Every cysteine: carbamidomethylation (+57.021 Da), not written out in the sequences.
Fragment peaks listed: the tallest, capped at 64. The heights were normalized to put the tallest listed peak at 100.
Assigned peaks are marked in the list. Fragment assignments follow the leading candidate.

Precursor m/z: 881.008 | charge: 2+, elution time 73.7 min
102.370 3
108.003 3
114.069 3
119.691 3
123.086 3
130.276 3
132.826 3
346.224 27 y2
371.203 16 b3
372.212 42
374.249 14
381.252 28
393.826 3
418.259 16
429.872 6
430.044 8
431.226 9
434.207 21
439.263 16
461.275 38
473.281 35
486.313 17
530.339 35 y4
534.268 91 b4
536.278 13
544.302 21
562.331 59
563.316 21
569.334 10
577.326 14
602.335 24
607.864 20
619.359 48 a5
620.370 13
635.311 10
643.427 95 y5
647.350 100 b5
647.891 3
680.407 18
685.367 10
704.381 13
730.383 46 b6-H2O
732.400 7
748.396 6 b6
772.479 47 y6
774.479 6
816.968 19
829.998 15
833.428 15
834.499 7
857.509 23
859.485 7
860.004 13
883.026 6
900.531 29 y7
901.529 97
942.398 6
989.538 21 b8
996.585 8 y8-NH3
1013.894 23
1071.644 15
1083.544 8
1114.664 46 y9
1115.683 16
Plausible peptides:
1. LWAYLTIQELLAK[Carbamyl]R, probability 90%
PTMs: carbamylation on K13
Chemical formula: C83H133N21O21
Calculated monoisotopic mass: 1759.9985 Da
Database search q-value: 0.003
Protein match: Inter-alpha-trypsin inhibitor heavy chain H1 (ITIH1, Q0VCM5)
Order not fixed by the main ion series: L1-A3, L11-A12, K13-R14

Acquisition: Peptides were generated by digestion with trypsin. Measured on maXis.